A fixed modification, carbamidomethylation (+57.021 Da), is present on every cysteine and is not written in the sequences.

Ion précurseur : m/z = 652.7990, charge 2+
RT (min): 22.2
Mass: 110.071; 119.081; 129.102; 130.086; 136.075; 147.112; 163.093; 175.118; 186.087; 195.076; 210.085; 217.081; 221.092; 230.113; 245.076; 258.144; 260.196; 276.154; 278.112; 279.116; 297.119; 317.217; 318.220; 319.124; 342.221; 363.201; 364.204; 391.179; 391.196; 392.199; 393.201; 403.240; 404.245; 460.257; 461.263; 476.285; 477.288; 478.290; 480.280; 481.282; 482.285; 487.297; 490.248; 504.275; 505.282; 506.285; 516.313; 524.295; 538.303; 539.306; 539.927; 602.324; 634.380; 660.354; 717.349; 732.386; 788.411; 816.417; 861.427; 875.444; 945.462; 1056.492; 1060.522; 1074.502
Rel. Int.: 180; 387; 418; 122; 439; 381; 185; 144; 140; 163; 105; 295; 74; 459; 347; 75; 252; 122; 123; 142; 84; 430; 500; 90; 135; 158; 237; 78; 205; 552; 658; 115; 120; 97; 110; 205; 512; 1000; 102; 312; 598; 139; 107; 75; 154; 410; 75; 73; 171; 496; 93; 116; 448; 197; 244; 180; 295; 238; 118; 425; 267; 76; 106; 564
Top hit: EANEESEEVLR - 90%
Modifications: none
Monoisotopic mass: 1303.5892 Da
Error: -4.4 ppm
Share of listed intensity explained: 4%
Bonds covered: 4 of 10
Measured neutral mass: 1303.583 Da
Order taken from the database: E1-E4, S6-E7, E8-L10
Identified fragments: {"y6": 732.386, "y1": 175.118, "y7": 861.427, "b3-H2O": 297.119, "y4": 516.313}

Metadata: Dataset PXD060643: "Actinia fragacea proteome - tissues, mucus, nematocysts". The material is from Actinia fragacea. Sample details: extract: SDT buffer protein extract, trypsin digest. For digestion, trypsin was used. How were the spectra acquired? On Q Exactive HF, using HCD.